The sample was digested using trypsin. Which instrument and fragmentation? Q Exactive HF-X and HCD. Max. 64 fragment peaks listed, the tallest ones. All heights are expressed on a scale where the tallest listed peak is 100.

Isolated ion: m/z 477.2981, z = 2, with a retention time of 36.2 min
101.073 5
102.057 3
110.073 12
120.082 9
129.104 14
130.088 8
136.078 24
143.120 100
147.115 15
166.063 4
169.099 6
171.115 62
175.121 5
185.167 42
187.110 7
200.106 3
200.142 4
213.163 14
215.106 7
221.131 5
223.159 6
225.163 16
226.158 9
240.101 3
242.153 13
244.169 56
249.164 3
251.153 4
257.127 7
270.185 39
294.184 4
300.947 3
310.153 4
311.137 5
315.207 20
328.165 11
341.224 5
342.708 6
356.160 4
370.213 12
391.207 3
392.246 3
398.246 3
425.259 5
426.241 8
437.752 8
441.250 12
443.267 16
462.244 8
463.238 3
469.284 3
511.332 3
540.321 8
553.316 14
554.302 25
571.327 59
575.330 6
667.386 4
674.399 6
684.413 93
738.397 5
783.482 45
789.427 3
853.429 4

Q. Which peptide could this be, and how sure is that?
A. GLVIQQAPK
Reliability: 99%
Lower-ranked matches: none in contention

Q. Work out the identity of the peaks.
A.
147.115  y1
244.169  y2
315.207  y3
443.267  y4
571.327  y5
684.413  y6
342.708  y6++
783.482  y7
392.246  y7++
171.115  b2
270.185  b3
511.332  b5
129.104  y1-H2O
130.088  y1-NH3
226.158  y2-H2O
425.259  y4-H2O
426.241  y4-NH3
554.302  y5-NH3
667.386  y6-NH3
143.120  a2
169.099  AP internal
185.167  LV-CO internal
200.106  QA internal
213.163  LV internal
242.153  IQ internal
257.127  QQ internal
328.165  QQA internal
341.224  VIQ internal
370.213  IQQ internal
441.250  IQQA internal
469.284  VIQQ internal
101.073  immonium Q

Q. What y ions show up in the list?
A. y1, y2, y3, y4, y5, y6 and y7.

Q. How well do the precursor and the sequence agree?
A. Calculation gives m/z 477.2926, hence an error of +11.6 ppm.

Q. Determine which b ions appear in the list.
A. b2, b3 and b5.

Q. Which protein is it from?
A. 23S rRNA (Guanosine(2251)-2'-O)-methyltransferase RlmB (rlmB, A0AB35G0M8, Leuconostoc gelidum), residues 55 to 63 (not unique: other genes encoding it, 1).